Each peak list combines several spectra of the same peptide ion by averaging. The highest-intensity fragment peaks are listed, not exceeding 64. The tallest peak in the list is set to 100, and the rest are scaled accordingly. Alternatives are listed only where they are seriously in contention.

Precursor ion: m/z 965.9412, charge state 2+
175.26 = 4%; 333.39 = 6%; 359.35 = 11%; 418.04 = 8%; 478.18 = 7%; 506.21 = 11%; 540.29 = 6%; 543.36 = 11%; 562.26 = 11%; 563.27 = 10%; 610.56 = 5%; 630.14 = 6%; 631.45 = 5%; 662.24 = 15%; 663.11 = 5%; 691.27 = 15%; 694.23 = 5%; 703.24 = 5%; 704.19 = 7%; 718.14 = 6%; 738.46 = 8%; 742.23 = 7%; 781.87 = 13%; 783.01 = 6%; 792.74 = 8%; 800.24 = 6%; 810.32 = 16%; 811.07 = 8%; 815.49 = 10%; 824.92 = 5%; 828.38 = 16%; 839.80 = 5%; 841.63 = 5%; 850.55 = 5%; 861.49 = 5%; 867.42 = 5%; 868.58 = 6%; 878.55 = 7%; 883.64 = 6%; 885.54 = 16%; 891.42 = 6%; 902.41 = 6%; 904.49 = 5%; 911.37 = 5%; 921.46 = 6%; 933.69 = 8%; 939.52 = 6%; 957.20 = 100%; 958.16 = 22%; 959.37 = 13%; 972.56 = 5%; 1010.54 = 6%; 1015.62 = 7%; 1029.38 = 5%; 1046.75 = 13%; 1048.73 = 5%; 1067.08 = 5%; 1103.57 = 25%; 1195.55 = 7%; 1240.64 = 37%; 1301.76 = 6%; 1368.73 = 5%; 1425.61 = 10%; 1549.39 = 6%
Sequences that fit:
  Q(-17.03)SLGHGQHGSGSGQSPSPSR (almost certain, 99%)
Mods: cyclisation to pyroglutamate on Q1
Formula: C77H119N29O30
Monoisotopic mass: 1929.8678 Da
Explained intensity: 54%
Cleavages seen: 13 of 19
Order taken from the database: Q1-G4, G13-Q14, P16-S17, P18-S19
Fragment annotation: 175.26 -> y1; 359.35 -> y3; 506.21 -> b5; 543.36 -> y5; 691.27 -> b7; 781.87 -> y16²⁺; 810.32 -> b8-H2O or y17²⁺; 815.49 -> y8; 828.38 -> b8; 867.42 -> b9-H2O; 868.58 -> b9-NH3; 885.54 -> b9; 902.41 -> y9; 957.20 -> prec-H2O²⁺; 972.56 -> b10; 1046.75 -> y11; 1103.57 -> y12; 1240.64 -> y13; 1301.76 -> b14; 1368.73 -> y14; 1425.61 -> y15

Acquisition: Species of origin: Escherichia coli. Ion dissociation was performed by HCD. Fragment m/z values are accurate only to about 0.5.